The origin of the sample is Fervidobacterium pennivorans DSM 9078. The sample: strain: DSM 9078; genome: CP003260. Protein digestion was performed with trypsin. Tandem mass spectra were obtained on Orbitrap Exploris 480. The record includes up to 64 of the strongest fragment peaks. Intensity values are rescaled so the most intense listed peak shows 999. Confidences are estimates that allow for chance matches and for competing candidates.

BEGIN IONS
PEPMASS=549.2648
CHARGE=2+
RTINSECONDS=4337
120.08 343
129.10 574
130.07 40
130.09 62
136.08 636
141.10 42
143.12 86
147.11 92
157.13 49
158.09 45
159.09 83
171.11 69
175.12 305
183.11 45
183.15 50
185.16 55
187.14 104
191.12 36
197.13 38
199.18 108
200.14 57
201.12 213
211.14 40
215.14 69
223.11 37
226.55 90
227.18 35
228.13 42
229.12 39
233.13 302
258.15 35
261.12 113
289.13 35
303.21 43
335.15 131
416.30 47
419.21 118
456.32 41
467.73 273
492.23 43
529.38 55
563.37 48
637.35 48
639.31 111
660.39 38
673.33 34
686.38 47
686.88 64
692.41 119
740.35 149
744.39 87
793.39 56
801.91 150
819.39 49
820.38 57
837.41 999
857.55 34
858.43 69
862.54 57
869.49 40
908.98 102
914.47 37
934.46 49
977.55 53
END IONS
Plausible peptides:
1. YPPTFWMR, probability 99%
PTMs: none
Calculated mass: 1096.5164 Da
Mass error: -1.3 ppm
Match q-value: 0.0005
Organism: Fervidobacterium pennivorans
Order taken from the database: W6-M7
Fragment ions:
y1 +R	175.12
y3 +WM	492.23
y4 +F	639.31
y5 +T	740.35
y6 +P	837.41
y6++	419.21
y7 +P	934.46
y7++	467.73
b2 +YP	261.12
y1-NH3	158.09
y2-NH3	289.13
y6-H2O	819.39
y6-NH3	820.38
a2	233.13
F immonium	120.08
Y immonium	136.08
W immonium	159.09